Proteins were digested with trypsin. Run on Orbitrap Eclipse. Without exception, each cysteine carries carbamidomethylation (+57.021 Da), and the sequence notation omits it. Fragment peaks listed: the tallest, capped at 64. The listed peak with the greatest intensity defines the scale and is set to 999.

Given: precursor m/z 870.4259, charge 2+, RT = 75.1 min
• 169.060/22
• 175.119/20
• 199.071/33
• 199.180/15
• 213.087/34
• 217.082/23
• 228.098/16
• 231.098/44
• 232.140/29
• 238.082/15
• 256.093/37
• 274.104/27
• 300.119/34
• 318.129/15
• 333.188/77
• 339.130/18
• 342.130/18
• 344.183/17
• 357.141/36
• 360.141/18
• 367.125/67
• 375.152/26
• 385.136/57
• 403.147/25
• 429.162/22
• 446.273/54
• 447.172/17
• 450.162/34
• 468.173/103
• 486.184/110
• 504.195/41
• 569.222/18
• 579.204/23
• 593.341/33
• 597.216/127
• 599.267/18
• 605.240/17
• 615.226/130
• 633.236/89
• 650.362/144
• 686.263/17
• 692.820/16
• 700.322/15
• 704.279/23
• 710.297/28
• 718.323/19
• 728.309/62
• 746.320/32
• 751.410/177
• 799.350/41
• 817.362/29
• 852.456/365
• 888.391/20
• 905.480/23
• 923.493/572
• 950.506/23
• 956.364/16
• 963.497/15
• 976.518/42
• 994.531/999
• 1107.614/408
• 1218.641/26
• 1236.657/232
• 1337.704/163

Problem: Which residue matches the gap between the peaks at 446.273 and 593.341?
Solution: Difference 147.068, in line with phenylalanine (F) (residue mass 147.068).

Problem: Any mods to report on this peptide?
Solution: Negative.

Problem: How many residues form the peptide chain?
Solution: The peptide has 17 residues.

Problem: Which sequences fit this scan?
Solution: EGSETEIAATTGFITGR
Confidence: 0.99

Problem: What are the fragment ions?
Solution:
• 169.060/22 [b(2)-H2O]
• 175.119/20 [y(1)]
• 199.071/33 [internal SE-H2O]
• 199.180/15 [unknown]
• 213.087/34 [internal ET-H2O]
• 217.082/23 [internal SE]
• 228.098/16 [unknown]
• 231.098/44 [internal ET]
• 232.140/29 [y(2)]
• 238.082/15 [unknown]
• 256.093/37 [b(3)-H2O]
• 274.104/27 [b(3)]
• 300.119/34 [internal SET-H2O]
• 318.129/15 [internal SET]
• 333.188/77 [y(3)]
• 339.130/18 [unknown]
• 342.130/18 [internal ETE-H2O]
• 344.183/17 [internal TEI]
• 357.141/36 [unknown]
• 360.141/18 [internal ETE]
• 367.125/67 [unknown]
• 375.152/26 [a(4)]
• 385.136/57 [b(4)-H2O]
• 403.147/25 [b(4)]
• 429.162/22 [unknown]
• 446.273/54 [y(4)]
• 447.172/17 [internal SETE]
• 450.162/34 [unknown]
• 468.173/103 [unknown]
• 486.184/110 [b(5)-H2O]
• 504.195/41 [b(5)]
• 569.222/18 [unknown]
• 579.204/23 [unknown]
• 593.341/33 [y(5)]
• 597.216/127 [unknown]
• 599.267/18 [unknown]
• 605.240/17 [a(6)]
• 615.226/130 [b(6)-H2O]
• 633.236/89 [b(6)]
• 650.362/144 [y(6)]
• 686.263/17 [unknown]
• 692.820/16 [unknown]
• 700.322/15 [unknown]
• 704.279/23 [unknown]
• 710.297/28 [unknown]
• 718.323/19 [a(7)]
• 728.309/62 [b(7)-H2O]
• 746.320/32 [b(7)]
• 751.410/177 [y(7)]
• 799.350/41 [b(8)-H2O]
• 817.362/29 [b(8)]
• 852.456/365 [y(8)]
• 888.391/20 [b(9)]
• 905.480/23 [y(9)-H2O]
• 923.493/572 [y(9)]
• 950.506/23 [unknown]
• 956.364/16 [unknown]
• 963.497/15 [unknown]
• 976.518/42 [y(10)-H2O]
• 994.531/999 [y(10)]
• 1107.614/408 [y(11)]
• 1218.641/26 [y(12)-H2O]
• 1236.657/232 [y(12)]
• 1337.704/163 [y(13)]

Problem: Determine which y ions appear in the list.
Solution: y1, y2, y3, y4, y5, y6, y7, y8, y9, y10, y11, y12 and y13.